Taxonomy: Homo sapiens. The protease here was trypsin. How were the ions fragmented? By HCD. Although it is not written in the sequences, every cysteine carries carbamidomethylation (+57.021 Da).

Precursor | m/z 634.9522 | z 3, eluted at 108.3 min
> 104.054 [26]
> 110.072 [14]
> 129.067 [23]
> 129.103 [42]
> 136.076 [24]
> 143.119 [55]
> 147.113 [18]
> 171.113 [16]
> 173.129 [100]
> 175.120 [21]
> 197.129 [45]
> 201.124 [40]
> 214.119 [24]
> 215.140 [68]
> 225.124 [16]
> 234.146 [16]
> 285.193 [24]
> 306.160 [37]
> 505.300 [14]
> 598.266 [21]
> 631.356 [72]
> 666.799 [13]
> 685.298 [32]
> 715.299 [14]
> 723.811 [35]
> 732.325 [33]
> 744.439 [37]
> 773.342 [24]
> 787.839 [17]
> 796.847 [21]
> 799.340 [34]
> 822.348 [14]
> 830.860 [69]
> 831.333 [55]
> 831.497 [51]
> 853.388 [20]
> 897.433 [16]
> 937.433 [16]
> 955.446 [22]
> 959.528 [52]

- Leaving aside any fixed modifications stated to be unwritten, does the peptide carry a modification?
  None to report.

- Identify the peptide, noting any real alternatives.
  * EIDVDRSGTMNSYEMR - 99%

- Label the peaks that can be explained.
  immonium M 104.054 | immonium Y 136.076 | y1 175.120 | a2 215.140 | b2-H2O 225.124 | y2 306.160 | y4 598.266 | y5 685.298 | y12-NH3²⁺ 715.299 | y12²⁺ 723.811 | y13²⁺ 773.342 | y6 799.340 | y14-NH3²⁺ 822.348 | y14²⁺ 830.860 | b9-H2O 955.446

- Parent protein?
  Calpain-2 catalytic subunit (CAPN2, P17655), residues 613 to 628.